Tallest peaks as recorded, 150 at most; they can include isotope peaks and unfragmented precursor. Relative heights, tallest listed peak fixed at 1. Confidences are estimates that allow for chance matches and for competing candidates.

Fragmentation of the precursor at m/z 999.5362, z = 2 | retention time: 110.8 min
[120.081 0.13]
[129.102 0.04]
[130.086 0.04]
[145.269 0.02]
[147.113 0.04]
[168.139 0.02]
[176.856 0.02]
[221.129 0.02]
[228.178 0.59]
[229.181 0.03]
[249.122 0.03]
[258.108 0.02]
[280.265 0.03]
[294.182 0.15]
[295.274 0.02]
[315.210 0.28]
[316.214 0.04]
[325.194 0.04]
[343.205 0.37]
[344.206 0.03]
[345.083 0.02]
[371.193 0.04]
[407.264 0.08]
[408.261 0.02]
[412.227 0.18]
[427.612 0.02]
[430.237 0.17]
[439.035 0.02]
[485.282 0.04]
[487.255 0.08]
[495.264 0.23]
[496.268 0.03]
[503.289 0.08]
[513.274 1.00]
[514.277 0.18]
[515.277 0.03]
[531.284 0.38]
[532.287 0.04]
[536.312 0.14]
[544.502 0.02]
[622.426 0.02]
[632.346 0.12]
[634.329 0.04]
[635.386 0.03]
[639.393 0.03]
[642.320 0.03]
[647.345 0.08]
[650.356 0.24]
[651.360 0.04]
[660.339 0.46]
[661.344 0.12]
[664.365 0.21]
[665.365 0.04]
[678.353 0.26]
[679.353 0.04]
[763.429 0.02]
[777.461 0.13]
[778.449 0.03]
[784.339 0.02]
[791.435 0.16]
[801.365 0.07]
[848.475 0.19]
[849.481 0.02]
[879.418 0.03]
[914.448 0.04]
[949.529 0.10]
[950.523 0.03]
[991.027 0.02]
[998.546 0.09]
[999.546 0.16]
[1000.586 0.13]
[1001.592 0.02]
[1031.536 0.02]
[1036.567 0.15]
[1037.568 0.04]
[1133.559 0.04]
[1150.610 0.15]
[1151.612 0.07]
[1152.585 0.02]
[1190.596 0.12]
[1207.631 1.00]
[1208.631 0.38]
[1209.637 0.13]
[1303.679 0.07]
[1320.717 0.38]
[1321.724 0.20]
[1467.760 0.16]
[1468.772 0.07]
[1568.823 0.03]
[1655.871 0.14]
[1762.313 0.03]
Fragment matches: 1207.631 (y_11), 1320.717 (y_12), 1208.631 (y_11 13C), 678.353 (b_6), 664.365 (y_5), 1321.724 (y_12 13C), 848.475 (b_8), 1467.760 (y_13), 791.435 (b_7), 999.546 (parent++), 1150.610 (b_11), 1036.567 (y_9), 294.182 (y_2), 536.312 (y_4), 1209.637 (y_11 13C2), 777.461 (y_6), 120.081 (Imm-F), 1190.596 (y_11-NH3), 949.529 (y_8), 407.264 (y_3), 647.345 (y_5-NH3), 1303.679 (y_12-NH3), 1468.772 (y_13 13C), 1151.612 (b_11 13C), 665.365 (y_5 13C), 129.102 (y_1-H2O), 147.113 (y_1), 1037.568 (y_9 13C), 1133.559 (b_11-NH3), 371.193 (internal IQE), 130.086 (y_1-NH3), 679.353 (b_6 13C), 1568.823 (y_14), 249.122 (internal TF), 991.027 (parent-NH3++), 258.108 (internal QE), 1031.536 (b_10-H2O), 849.481 (b_8 13C), 221.129 (internal TF-CO)
Best hit: KMAVTFIGNSTAIQELFK
Reliability: 99%
Modified residues: none
Elemental formula: C91H148N22O26S
Theoretical neutral mass: 1997.0656 Da
Precursor mass error: -3.9 ppm
Intensity explained: 47%
Protein match: Tubulin beta chain (TUBB, P07437)
Location: 362-379
Neutral mass: 1997.058 Da
Order taken from the database: K1-V4

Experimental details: Organism: Homo sapiens. Conditions of this sample: material: cultured cells; method: SILAC triplex (light, medium, heavy), Q Exactive HCD DDA; mixed cell types: embryonic stem cells, embryonic stem cell-derived MSC, bone marrow-derived MSC; extract: cytosolic protein fraction; fraction: 5. Fragmentation | HCD.